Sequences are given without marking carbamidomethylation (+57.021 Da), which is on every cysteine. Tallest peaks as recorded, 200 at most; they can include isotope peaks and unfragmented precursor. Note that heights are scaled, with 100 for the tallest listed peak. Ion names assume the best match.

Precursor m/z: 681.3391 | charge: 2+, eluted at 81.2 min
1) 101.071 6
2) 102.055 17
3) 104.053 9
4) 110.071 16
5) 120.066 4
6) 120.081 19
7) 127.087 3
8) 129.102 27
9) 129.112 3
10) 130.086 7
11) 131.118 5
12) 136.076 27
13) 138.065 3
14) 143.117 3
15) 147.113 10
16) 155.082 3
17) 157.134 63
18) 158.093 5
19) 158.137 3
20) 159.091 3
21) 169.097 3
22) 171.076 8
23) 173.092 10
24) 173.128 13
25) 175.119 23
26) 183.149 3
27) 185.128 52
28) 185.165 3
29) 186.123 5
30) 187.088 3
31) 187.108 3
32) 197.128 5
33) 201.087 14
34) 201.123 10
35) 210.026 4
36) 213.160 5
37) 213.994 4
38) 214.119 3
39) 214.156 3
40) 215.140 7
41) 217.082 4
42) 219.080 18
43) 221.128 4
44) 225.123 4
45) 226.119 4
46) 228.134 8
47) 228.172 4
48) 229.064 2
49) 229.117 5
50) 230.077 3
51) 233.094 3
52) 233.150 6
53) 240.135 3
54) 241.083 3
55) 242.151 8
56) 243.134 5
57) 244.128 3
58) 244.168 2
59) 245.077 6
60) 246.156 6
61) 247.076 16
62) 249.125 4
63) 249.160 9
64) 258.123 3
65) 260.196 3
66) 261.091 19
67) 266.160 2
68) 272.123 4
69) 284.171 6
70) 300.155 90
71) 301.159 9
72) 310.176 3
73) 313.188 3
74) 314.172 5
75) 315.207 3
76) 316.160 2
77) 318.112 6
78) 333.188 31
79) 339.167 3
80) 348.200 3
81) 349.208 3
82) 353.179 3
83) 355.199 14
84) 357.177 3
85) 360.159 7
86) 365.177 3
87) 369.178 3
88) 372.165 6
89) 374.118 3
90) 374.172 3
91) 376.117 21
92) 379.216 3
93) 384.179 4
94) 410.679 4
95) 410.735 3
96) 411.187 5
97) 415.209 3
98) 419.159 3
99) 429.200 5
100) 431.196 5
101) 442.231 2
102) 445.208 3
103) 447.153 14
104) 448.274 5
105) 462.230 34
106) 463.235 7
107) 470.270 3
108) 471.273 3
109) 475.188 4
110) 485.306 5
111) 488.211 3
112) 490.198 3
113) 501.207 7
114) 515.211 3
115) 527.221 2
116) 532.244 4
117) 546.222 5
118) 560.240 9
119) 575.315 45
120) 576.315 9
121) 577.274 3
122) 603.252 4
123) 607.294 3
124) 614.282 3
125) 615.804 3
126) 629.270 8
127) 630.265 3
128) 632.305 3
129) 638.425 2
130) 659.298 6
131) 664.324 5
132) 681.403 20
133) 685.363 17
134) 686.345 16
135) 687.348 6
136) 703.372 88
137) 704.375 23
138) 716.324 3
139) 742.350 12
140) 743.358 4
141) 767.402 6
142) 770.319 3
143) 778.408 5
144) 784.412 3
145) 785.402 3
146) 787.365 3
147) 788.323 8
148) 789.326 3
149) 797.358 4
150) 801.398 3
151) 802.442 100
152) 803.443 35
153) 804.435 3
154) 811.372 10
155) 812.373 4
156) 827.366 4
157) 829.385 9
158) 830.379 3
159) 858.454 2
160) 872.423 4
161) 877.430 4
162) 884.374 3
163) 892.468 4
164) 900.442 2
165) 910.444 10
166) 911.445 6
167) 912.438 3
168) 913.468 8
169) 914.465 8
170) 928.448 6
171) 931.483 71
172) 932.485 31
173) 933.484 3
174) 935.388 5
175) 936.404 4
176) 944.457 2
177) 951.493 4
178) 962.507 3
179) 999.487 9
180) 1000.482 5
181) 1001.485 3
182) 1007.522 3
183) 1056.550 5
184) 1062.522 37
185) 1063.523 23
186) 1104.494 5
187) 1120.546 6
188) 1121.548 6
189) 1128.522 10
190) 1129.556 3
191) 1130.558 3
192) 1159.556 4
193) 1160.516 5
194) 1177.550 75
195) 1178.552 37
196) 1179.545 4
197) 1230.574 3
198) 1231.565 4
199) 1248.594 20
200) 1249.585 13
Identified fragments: y1 = 175.119; y2 = 246.156; y3 = 333.188; y4 = 462.230; y5 = 575.315; y6 = 703.372; y7 = 802.442; y8 = 931.483; y9 = 1062.522; y10 = 1177.550; y11 = 1248.594; b2 = 185.128; b3 = 300.155; b4 = 431.196; b5 = 560.240; b7 = 787.365; b8 = 900.442; y1-NH3 = 158.093; y3-NH3 = 316.160; y4-NH3 = 445.208; y6-H2O = 685.363; y6-NH3 = 686.345; y8-H2O = 913.468; y10-NH3 = 1160.516; y11-H2O = 1230.574; y11-NH3 = 1231.565; a2 = 157.134; a5 = 532.244; internal EV-CO = 201.123; internal QI-CO = 214.156; internal IE-CO = 215.140; internal ES = 217.082; internal DM-CO = 219.080; internal IE-H2O = 225.123; internal VQ = 228.134; internal EV = 229.117; internal ME-CO = 233.094; internal QI = 242.151; internal IE = 243.134; internal DM = 247.076; internal ME = 261.091; internal ADM = 318.112; internal EVQ-H2O = 339.167; internal EVQ = 357.177; internal MEV = 360.159; internal DME = 376.117; internal ADME = 447.153; internal DMEV = 475.188; Q immonium = 101.071; E immonium = 102.055; M immonium = 104.053; R immonium = 129.112; a2 isotope = 158.137; b3 isotope = 301.159; y4 isotope = 463.235; y5 isotope = 576.315; y6-NH3 isotope = 687.348; y6 isotope = 704.375; y7 isotope = 803.443; y8-H2O isotope = 914.465; y8 isotope = 932.485; y8 2nd isotope = 933.484; y9 isotope = 1063.523; y10 isotope = 1178.552
Plausible peptides:
  LADMEVQIESAR [confident, 99%]
PTMs: none; Calculated monoisotopic mass: 1360.6657 Da; Matched intensity: 63%; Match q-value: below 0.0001

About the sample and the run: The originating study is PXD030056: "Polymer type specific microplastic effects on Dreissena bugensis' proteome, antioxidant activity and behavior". The material is from Dreissena rostriformis bugensis. Digestive gland lysed in urea/thiourea/CHAPS buffer, sonicated, reduced, alkylated and trypsin-digested in solution; nano-LC on PepMap C18 (50 cm) with 170 min gradient; Q Exactive HF-X data-dependent acquisition, top 15. Peptides were produced with trypsin as the protease. Data acquired on Q Exactive HF-X.